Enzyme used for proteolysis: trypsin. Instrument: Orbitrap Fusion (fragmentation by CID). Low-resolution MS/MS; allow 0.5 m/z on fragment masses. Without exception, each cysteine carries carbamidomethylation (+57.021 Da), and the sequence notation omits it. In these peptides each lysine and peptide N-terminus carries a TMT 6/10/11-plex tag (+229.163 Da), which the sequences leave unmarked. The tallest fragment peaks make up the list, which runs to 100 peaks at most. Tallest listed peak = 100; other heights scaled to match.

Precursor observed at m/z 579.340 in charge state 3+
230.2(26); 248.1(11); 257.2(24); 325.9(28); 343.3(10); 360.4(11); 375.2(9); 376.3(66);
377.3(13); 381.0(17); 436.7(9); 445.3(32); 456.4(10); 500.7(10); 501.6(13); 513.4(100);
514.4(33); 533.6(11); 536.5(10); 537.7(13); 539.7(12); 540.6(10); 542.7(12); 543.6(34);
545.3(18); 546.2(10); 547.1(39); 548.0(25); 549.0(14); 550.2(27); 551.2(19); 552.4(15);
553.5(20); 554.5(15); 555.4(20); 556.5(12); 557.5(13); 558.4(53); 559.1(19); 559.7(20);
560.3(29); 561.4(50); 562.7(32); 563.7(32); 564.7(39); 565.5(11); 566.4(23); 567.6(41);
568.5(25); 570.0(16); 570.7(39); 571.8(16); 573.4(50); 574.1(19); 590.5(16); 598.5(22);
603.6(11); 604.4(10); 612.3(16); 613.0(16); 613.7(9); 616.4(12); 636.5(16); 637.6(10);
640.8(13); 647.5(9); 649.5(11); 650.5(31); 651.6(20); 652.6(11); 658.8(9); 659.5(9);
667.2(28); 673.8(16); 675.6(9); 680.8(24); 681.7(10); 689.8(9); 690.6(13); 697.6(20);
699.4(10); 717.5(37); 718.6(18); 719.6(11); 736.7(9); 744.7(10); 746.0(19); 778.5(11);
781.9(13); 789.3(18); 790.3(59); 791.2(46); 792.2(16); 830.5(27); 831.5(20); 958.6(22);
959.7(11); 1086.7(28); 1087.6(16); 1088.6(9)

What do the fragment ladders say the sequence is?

At charge 3+, a precursor m/z of 579.340 gives a neutral mass of 1734.998 Da.

y series, read from the C-terminus, starting from water plus a proton (19.018):
y1 376.3: +357.3 = K(+229.16)
y2 513.4: +137.1 = H
y3 650.5: +137.1 = H
y4 778.5: +128.0 = Q
Taking the last y ion from MH+ leaves 957.5 = an unread stretch

b series | from N-terminus | start H+ (1.007):
b1 343.3: +342.3 = L/I with the terminal +229.16
b2 456.4: +113.1 = L/I
b3 616.4: +160.0 = C(+57.02)
b4 717.5: +101.1 = T
b5 830.5: +113.0 = L/I
b6 958.6: +128.1 = Q
b7 1086.7: +128.1 = Q
What remains between the final b ion and the whole peptide (MH+, less water)? 631.3 = an unread stretch

The peptide that matches is LICTIQQHHK, with a calculated mass of 1734.997 Da. The mass differences alone cannot distinguish L from I.

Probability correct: 0.99
Fragment matches: 376.3 y1 | 513.4 y2 | 650.5 y3 | 778.5 y4 | 640.8 y8^2+ | 697.6 y9^2+ | 343.3 b1 | 456.4 b2 | 616.4 b3 | 717.5 b4 | 830.5 b5 | 958.6 b6 | 1086.7 b7 | 573.4 parent-18^3+ | 377.3 y1 isotope | 514.4 y2 isotope | 718.6 b4 isotope | 959.7 b6 isotope | 1087.6 b7 isotope